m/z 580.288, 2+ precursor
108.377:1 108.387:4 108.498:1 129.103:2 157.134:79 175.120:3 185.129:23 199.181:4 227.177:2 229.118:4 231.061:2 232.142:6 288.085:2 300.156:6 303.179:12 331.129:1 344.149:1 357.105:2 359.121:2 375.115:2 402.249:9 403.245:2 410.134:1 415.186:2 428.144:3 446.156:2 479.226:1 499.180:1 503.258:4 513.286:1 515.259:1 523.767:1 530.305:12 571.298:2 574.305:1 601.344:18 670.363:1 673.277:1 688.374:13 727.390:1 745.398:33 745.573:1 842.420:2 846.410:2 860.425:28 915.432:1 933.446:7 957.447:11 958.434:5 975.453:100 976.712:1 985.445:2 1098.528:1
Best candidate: AIDDGSAQVAGR (prob. 90%)
Modified residues: none
Calculated monoisotopic mass: 1158.5629 Da
Neutral mass: 1158.561 Da
What each peak is: 157.134 [a(2)], 175.120 [y(1)], 185.129 [b(2)], 229.118 [int. ID], 231.061 [int. DD], 232.142 [y(2)], 288.085 [int. DDG], 300.156 [b(3)], 303.179 [y(3)], 331.129 [int. DGSA], 344.149 [int. IDD], 375.115 [int. DDGS], 402.249 [y(4)], 415.186 [b(4)], 479.226 [y(10)-H2O^2+], 530.305 [y(5)], 601.344 [y(6)], 670.363 [y(7)-H2O], 688.374 [y(7)], 727.390 [y(8)-H2O], 745.398 [y(8)], 842.420 [y(9)-H2O], 860.425 [y(9)], 957.447 [y(10)-H2O], 958.434 [y(10)-NH3], 975.453 [y(10)]

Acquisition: organism=Desulfofundulus sp. TPOSR. The sample: strain: TPOSR (DSM 110707); genome: GCF_011393055.1; material: cells; treatment: lactate (20 mM) as electron donor; time: mid-exponential phase. Proteolysis: trypsin. Recorded with HCD fragmentation (instrument: Orbitrap Exploris 480).